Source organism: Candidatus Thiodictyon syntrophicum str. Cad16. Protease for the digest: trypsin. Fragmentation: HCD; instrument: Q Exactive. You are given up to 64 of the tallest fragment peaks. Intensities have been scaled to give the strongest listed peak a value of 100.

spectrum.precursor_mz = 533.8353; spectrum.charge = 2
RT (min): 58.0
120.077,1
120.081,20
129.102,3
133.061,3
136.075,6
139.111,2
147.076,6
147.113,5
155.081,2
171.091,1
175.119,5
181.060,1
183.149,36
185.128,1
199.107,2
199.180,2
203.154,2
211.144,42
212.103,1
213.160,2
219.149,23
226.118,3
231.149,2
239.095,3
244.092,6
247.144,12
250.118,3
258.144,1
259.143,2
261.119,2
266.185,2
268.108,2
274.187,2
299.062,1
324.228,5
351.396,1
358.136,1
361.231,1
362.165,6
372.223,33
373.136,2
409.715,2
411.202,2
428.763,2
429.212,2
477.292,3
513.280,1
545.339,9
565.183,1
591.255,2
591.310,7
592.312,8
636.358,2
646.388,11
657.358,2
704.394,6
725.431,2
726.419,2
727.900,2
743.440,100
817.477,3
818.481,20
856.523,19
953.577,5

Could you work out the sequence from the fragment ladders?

The precursor ion (m/z 533.8353, charge 2+) has a neutral mass of 1065.656 Da.

Here is the y series, read from the C-terminus and starting from water plus a proton (19.018):
y1 175.119: +156.101 = R
y ion 545.339: +370.220 = a gap (residues unknown)
y ion 646.388: +101.049 = T
y ion 743.440: +97.052 = P
y ion 856.523: +113.083 = L/I
y ion 953.577: +97.054 = P
Final y -> MH+: 113.09 = L/I

b ladder as read from the N-terminus, with a proton (1.007) as the base:
b2 211.144: +210.137 = possibly L/I + P
b3 324.228: +113.084 = L/I

Result: LPLPT[370.220]R, incomplete where a mass is shown. L stands for leucine or isoleucine, which have the same mass.

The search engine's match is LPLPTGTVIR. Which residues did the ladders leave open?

- GTVI: calculated 370.222, observed 370.220
The peptide's calculated mass is 1065.655 Da.

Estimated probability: 0.99
What each peak is:
- y(1), 175.119
- a(2), 183.149
- int(PT), 199.107
- b(2), 211.144
- int(VI), 213.160
- int(GTV), 258.144
- b(3), 324.228
- y(7)(2+), 372.223
- y(8)(2+), 428.763
- y(9)(2+), 477.292
- y(5), 545.339
- y(6), 646.388
- y(7)-H2O, 725.431
- y(7)-NH3, 726.419
- y(7), 743.440
- y(8), 856.523
- y(9), 953.577